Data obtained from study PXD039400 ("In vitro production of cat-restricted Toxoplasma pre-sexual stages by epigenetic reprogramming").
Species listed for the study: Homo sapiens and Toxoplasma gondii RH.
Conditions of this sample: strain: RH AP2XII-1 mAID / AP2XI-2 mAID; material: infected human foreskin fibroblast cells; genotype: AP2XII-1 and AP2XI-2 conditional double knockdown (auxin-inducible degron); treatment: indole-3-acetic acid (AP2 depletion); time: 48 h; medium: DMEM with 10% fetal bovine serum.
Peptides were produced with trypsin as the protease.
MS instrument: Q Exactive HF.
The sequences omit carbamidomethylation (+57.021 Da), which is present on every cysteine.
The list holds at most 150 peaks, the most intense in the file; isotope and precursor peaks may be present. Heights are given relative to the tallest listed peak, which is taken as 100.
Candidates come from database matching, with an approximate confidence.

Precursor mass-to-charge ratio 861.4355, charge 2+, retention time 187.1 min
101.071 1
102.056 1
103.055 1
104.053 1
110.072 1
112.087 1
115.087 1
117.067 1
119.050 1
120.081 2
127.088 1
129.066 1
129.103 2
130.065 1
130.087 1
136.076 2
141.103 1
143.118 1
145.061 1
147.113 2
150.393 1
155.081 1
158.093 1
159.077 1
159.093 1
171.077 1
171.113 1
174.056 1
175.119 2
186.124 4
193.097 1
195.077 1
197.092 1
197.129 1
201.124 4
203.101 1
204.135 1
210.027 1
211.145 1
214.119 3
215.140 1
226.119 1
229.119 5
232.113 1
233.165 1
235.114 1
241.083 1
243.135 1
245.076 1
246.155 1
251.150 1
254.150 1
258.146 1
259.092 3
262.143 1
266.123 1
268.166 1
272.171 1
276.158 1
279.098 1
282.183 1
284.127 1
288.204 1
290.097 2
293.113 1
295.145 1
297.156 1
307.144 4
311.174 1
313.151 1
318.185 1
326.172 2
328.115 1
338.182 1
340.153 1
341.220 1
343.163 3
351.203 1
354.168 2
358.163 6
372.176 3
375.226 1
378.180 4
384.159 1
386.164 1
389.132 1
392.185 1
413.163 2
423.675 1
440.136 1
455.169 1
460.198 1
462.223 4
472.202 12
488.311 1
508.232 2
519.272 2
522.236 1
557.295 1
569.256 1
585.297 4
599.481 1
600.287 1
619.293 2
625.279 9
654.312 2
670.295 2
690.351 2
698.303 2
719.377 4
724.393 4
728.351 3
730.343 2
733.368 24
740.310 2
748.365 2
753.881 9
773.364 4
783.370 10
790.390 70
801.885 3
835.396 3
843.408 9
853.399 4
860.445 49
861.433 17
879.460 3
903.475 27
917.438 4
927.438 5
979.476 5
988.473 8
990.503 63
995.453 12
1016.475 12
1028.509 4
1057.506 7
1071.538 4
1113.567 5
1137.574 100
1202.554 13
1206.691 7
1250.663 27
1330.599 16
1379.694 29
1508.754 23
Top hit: NVEEIFSLGPSCTLR (prob. 0.99)
Formula: C74H120N20O25S; Monoisotopic mass: 1720.8454 Da; Intensity explained: 61%; Protein: Toxoplasma gondii family A protein (BN1205_029025, V4ZRE1); Organism: Toxoplasma gondii; Precursor neutral mass: 1720.856 Da; Order taken from the database: N1-V2, P10-T13
Annotated peaks: 1137.574 (y10), 790.390 (y7), 990.503 (y9), 1379.694 (y12), 1250.663 (y11), 903.475 (y8), 733.368 (y6), 1508.754 (y13), 861.433 (parent(2+)), 472.202 (b4), 358.163 (internal VEE), 229.119 (internal VE), 773.364 (y7-NH3), 585.297 (b5), 201.124 (internal SL), 186.124 (a2), 214.119 (b2), 343.163 (b3), 259.092 (internal EE), 372.176 (internal EEI), 354.168 (internal EEI-H2O), 175.119 (y1), 690.351 (y12(2+)), 120.081 (immonium F), 619.293 (y5-NH3), 243.135 (internal EI), 215.140 (internal TL), 557.295 (a5), 258.146 (internal SLG), 241.083 (internal EE-H2O), 197.129 (internal TL-H2O), 268.166 (internal LGP), 171.113 (internal LG), 288.204 (y2), 340.153 (internal VEE-H2O), 102.056 (immonium E), 143.118 (internal LG-CO), 197.092 (b2-NH3), 155.081 (internal GP), 158.093 (y1-NH3), 127.088 (internal GP-CO), 112.087 (immonium R-NH3)